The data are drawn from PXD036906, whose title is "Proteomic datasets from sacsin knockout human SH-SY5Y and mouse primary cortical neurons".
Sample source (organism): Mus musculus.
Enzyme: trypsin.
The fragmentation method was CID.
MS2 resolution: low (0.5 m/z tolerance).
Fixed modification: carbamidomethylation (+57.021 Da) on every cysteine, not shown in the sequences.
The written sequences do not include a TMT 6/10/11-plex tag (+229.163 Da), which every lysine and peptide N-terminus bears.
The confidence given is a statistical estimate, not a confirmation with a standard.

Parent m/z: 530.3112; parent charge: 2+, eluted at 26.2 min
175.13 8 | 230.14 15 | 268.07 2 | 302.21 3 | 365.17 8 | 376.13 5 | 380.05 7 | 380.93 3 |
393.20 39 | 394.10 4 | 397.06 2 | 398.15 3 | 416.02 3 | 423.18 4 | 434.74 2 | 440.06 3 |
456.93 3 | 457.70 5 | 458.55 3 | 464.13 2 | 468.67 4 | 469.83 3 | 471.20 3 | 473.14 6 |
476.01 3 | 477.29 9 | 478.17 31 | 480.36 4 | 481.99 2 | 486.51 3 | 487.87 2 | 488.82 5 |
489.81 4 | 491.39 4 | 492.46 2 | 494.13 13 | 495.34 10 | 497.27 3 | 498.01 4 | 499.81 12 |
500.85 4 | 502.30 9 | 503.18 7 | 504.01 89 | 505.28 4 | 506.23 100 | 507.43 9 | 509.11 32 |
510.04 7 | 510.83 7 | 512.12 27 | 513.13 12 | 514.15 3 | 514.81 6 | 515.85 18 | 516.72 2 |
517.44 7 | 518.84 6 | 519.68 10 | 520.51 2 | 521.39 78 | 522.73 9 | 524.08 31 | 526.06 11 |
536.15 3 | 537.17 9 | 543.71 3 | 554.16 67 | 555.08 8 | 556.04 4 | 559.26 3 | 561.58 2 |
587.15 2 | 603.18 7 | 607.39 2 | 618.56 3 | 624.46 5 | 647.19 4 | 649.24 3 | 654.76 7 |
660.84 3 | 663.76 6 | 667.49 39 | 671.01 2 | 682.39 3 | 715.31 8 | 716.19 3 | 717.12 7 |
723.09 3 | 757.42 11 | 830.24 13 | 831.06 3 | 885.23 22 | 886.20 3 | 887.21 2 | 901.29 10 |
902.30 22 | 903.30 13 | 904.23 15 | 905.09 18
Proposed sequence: YIPPGQR (highly likely)
Modifications: only the fixed ones; Theoretical neutral mass: 1058.6076 Da; Intensity explained: 41%; Backbone bonds with an ion: 5 of 6; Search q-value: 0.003; Source protein: Ataxin-2 (Atxn2, O70305); Organism: Mus musculus
Fragment assignments: 506.23: b2 | 521.39: prec-H2O^2+ | 554.16: y5 | 393.20: b1 | 667.49: y6 | 478.17: a2 | 885.23: b6 | 757.42: b5 | 507.43: b2 13C | 537.17: y5-NH3 | 365.17: a1 | 175.13: y1 | 555.08: y5 13C | 603.18: b3 | 394.10: b1 13C | 682.39: b4-H2O | 886.20: b6 13C